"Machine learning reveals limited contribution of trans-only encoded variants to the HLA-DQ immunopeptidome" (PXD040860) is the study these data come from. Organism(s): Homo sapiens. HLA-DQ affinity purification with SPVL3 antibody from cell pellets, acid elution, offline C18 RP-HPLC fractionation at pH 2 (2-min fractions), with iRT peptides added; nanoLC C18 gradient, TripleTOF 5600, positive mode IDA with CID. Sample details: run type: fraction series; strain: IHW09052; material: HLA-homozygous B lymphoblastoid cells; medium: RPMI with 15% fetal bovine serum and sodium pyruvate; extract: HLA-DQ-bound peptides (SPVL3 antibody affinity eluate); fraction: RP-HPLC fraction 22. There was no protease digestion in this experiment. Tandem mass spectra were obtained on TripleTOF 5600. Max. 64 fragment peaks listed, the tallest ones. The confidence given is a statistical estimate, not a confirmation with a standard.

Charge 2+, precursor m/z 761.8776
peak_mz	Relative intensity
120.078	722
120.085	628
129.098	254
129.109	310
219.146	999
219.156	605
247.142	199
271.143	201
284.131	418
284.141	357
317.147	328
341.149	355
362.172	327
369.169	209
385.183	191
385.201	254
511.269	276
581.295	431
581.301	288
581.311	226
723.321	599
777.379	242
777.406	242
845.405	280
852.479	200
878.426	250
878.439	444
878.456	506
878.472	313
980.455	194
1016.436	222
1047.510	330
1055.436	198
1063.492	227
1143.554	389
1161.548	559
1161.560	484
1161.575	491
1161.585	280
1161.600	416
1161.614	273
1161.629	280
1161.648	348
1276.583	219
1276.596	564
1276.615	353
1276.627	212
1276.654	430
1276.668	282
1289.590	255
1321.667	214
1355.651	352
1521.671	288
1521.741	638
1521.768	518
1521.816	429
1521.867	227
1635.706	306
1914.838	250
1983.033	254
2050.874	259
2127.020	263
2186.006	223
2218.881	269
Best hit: FVDPWTVQTSSAKG - fairly confident
Share of listed intensity explained: 27% | From protein: Tryptophan--tRNA ligase, cytoplasmic (WARS1, P23381) | Residues: 84-97 | Protein's organism: Homo sapiens | Precursor neutral mass: 1521.741 Da | Order not fixed by the main ion series: F1-V2, P4-W5, Q8-S10, S11-G14
Marked peaks:
- 120.078: immonium F
- 219.146: a_2+
- 247.142: b_2+
- 317.147: int(QTS)
- 362.172: b_3+
- 385.183: int(PWT)
- 581.301: y_11++
- 777.406: y_8+
- 845.405: b_7+
- 878.456: y_9+
- 1047.510: y_10-NH3+
- 1143.554: b_10-H2O+
- 1161.560: b_10+
- 1161.585: y_11+
- 1276.615: y_12+